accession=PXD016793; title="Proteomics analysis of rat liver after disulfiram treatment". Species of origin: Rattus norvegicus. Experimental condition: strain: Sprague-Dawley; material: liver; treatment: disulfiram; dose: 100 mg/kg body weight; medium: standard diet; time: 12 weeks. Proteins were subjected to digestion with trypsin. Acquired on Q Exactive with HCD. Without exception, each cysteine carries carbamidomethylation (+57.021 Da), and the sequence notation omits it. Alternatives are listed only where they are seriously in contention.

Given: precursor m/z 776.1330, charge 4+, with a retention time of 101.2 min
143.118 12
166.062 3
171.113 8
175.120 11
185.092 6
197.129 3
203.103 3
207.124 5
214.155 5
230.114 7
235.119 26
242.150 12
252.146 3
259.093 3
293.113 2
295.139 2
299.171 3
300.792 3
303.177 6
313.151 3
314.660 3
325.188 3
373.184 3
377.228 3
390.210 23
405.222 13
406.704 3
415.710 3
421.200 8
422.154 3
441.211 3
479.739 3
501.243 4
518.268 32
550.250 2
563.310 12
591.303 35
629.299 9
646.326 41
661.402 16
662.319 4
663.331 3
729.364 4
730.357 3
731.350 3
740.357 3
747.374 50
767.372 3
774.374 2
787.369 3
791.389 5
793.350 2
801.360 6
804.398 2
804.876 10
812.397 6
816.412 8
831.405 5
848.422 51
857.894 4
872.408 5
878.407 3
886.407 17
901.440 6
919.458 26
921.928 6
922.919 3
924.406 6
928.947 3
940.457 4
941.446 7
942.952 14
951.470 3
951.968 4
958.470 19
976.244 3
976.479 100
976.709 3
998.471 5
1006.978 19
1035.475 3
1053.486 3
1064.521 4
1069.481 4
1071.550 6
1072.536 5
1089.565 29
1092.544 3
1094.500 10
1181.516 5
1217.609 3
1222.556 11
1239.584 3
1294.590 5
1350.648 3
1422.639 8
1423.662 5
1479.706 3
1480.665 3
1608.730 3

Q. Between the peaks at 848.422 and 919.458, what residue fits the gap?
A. The peaks are 71.036 apart, matching alanine (A) with residue mass 71.037.

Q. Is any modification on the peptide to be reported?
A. Negative.

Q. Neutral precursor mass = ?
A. 3100.503 Da [(m/z − 1.00728) × 4].

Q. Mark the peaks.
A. 175.120 [y1 +R], 303.177 [y2 +Q], 390.210 [y3 +S], 518.268 [y4 +Q], 646.326 [y5 +Q], 747.374 [y6 +T], 848.422 [y7 +T], 919.458 [y8 +A], 976.479 [y9 +G], 1089.565 [y10 +I], 171.113 [b2 +GL], 405.222 [b4 +PH], 591.303 [b5 +W], 816.412 [b7 +PQ], 1094.500 [b9 +YD], 1222.556 [b10 +Q], 1350.648 [b11 +K], 1479.706 [b12 +E], 740.357 [b12(2+)], 1608.730 [b13 +E], 804.876 [b13(2+)], 886.407 [b14(2+) +Y], 942.952 [b15(2+) +L], 1006.978 [b16(2+) +Q], 373.184 [y3-17], 501.243 [y4-17], 629.299 [y5-17], 314.660 [y5-18(2+)], 729.364 [y6-18], 415.710 [y7-18(2+)], 901.440 [y8-18], 958.470 [y9-18], 479.739 [y9-18(2+)], 1071.550 [y10-18], 1072.536 [y10-17], 731.350 [b12-18(2+)], 998.471 [b16-17(2+)], 143.118 [a2], 377.228 [a4], 563.310 [a5], 185.092 [internal TT-18], 203.103 [internal TT], 207.124 [internal PH-28], 214.155 [internal LQ-28], 230.114 [internal TQ], 235.119 [internal PH], 242.150 [internal LQ], 259.093 [internal EE], 293.113 [internal EY], 299.171 [internal QIG], 421.200 [internal PHW], 422.154 [internal EEY], 550.250 [internal KEEY]

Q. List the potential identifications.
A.
1. GLPHWPQYDQKEEYLQIGATTQQSQR | near certain